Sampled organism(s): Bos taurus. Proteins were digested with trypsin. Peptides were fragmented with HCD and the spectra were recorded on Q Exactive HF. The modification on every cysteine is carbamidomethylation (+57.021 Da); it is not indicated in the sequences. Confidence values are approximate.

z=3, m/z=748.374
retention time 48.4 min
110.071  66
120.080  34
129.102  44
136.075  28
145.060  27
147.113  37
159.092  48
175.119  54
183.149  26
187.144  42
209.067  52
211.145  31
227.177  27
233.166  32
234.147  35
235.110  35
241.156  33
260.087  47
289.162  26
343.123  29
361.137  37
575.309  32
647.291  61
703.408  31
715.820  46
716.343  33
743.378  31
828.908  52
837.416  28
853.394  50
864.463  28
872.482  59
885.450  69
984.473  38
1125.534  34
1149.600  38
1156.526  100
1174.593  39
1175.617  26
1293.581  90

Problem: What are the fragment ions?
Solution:
m/z 175.119: y1 +R
m/z 837.416: y7
m/z 984.473: y8 +F
m/z 1156.526: y10 +GD
m/z 1293.581: y11 +H
m/z 647.291: y11(2+)
m/z 715.820: y12(2+) +H
m/z 828.908: y14(2+) +LL
m/z 885.450: y15(2+) +L
m/z 145.060: b2 +SG
m/z 260.087: b3 +D
m/z 361.137: b4 +T
m/z 343.123: b4-18
m/z 110.071: imm(H)
m/z 120.080: imm(F)

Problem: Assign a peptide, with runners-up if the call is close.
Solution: SGDTLLLLHHGDFSAEEVFR
Estimated probability: 0.99

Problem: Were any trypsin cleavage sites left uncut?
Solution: The peptide contains none.

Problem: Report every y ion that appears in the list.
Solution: y1, y7, y8, y10, y11, y12, y14 and y15.

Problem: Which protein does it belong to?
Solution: Transmembrane protein 43 (TMEM43, A0AAA9S182), residues 321 to 340.